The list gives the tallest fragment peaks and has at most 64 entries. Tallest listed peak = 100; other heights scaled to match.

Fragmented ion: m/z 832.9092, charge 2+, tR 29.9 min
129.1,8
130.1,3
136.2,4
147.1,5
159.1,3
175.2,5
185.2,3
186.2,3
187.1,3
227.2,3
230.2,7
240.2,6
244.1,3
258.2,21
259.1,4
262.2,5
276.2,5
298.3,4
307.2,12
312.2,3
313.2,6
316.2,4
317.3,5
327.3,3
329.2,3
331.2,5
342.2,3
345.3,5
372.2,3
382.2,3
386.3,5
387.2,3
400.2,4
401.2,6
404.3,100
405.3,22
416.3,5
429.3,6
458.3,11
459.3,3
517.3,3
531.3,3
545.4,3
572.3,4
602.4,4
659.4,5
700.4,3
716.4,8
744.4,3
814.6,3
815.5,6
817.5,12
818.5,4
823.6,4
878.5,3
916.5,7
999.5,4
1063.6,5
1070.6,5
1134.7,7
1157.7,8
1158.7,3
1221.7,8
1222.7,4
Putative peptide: VSSGISAM[Oxidation]VTGGGSPVDK
Confidence: confident, 99%
Formula: C68H117N19O27S | Explained intensity: 27% | Protein: SCP domain-containing protein (A0A913XF26) | Residues: 10-27 | Taxon: Exaiptasia diaphana | Specificity: one end was not made by the enzyme | Order not shown by the fragments: V1-G4, A7-M8, P15-V16
Fragment assignments: 147.1 [y1]; 262.2 [y2]; 458.3 [y4]; 545.4 [y5]; 659.4 [y7]; 716.4 [y8]; 817.5 [y9]; 916.5 [y10]; 1134.7 [y12]; 1221.7 [y13]; 331.2 [b4]; 531.3 [b6]; 129.1 [y1-H2O]; 244.1 [y2-H2O]; 313.2 [b4-H2O]; 159.1 [a2]; 416.3 [a5]; 459.3 [y4 isotope]; 818.5 [y9 isotope]; 1222.7 [y13 isotope]

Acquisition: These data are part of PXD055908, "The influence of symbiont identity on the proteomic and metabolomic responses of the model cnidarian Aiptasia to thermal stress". Species: Exaiptasia diaphana. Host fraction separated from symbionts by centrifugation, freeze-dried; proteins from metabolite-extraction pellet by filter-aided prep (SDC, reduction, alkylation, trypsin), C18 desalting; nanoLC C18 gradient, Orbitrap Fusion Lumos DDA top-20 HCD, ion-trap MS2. Proteins were digested with trypsin. MS2 spectra: HCD, acquired on Orbitrap Fusion Lumos. Fragment tolerance: 0.5 m/z.